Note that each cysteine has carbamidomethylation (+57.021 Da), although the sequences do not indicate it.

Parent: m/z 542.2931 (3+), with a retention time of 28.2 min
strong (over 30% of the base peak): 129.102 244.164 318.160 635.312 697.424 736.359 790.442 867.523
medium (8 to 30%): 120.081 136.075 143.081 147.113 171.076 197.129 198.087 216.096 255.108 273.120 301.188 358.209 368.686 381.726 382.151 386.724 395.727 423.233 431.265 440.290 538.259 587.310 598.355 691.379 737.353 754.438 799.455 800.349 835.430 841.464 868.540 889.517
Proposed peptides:
- KKFEGTVVTPDTFR - 0.99
Mods: none | Elemental formula: C74H117N19O22 | Monoisotopic mass: 1623.8621 Da | Bond coverage: 7 of 13 | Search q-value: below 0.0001 | Species: Caenorhabditis elegans | Measured neutral mass: 1623.857 Da
Matched peaks:
120.081	F immonium
129.102	b(2)++
318.160	y(5)++
368.686	y(6)++
386.724	b(7)-H2O++
395.727	b(7)++
423.233	y(3)
538.259	y(4)
635.312	y(5)
691.379	b(6)
736.359	y(6)
790.442	b(7)
835.430	y(7)
889.517	b(8)

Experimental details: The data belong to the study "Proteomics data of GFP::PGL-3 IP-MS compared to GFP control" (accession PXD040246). Sample source (organism): Caenorhabditis elegans. The sample: material: embryos; treatment: heat stress (26 °C); extract: GFP-Trap immunoprecipitation. Proteolytic enzyme: trypsin. Mass spectrometer: Orbitrap Exploris 480. Fragmentation method: HCD.